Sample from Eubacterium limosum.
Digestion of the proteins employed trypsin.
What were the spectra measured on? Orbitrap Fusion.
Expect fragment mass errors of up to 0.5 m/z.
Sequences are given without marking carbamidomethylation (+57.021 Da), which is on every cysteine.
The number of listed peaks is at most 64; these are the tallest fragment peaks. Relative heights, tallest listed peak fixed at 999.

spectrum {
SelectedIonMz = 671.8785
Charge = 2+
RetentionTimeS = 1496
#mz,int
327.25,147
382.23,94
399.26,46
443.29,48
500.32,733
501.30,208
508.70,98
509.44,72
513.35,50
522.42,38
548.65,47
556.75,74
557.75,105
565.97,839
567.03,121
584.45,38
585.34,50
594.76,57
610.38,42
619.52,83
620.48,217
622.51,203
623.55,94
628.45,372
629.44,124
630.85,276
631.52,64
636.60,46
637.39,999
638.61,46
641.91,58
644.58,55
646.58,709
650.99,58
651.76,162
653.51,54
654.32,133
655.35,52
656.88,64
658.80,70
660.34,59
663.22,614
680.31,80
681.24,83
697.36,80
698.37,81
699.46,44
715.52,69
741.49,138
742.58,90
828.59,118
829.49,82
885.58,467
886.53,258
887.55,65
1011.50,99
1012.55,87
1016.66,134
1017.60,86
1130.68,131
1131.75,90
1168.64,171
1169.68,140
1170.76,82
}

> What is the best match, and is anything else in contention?
* VLNMGSIKPIDR - 0.99

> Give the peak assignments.
- y4+, 500.32
- y5+, 628.45
- y6+, 741.49
- y7+, 828.59
- y8+, 885.58
- y8++, 443.29
- y9+, 1016.66
- y10+, 1130.68
- y10++, 565.97
- y11++, 622.51
- b3+, 327.25
- b7+, 715.52
- b11+, 1168.64
- y5-H2O+, 610.38
- b6-H2O+, 584.45
- b6-NH3+, 585.34
- b7-H2O+, 697.36
- b7-NH3+, 698.37
- parent-H2O++, 663.22
- y4+ 13C, 501.30
- y5+ 13C, 629.44
- b7-NH3+ 13C, 699.46
- y8+ 13C, 886.53
- y9+ 13C, 1017.60
- y10+ 13C, 1131.75
- b11+ 13C, 1169.68

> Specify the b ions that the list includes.
b3, b7 and b11.

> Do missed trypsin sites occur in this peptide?
None.

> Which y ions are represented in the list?
y4, y5, y6, y7, y8, y9, y10 and y11.